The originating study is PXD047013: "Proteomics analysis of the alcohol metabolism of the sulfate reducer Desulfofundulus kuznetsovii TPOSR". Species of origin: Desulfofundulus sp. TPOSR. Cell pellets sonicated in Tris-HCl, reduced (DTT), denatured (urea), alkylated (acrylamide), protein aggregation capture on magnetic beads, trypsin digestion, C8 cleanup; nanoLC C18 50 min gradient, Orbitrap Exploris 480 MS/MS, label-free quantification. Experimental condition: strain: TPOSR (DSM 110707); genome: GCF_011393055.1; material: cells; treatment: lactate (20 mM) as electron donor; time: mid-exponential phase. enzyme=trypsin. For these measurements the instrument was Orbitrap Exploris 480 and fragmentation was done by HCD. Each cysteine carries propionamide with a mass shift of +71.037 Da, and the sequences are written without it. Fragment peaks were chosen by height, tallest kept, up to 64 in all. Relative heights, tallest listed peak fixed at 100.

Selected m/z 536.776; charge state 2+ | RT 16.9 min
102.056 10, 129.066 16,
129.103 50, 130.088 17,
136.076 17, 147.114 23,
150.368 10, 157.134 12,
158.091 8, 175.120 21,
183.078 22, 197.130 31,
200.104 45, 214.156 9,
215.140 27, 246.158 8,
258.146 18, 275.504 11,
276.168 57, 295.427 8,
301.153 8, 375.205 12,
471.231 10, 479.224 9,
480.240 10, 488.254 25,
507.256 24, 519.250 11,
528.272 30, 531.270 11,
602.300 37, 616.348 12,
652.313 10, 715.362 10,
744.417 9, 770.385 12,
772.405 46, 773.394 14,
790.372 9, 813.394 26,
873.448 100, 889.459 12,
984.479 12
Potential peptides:
1. AQTGINPDTR (confident, 99%)
Formula: C43H73N15O17 | Theoretical neutral mass: 1071.5309 Da | Source protein: Small ribosomal subunit protein uS13 (rpsM, A0A1M6GA40) | Location: 35-44 | Specificity: one end was not made by the enzyme | Order not fixed by the main ion series: A1-Q2, G4-I5, P7-D8
Peak labels:
175.120 y1
276.168 y2
488.254 y4
602.300 y5
772.405 y7
873.448 y8
200.104 b2
301.153 b3
158.091 y1-NH3
984.479 y9-NH3
183.078 b2-NH3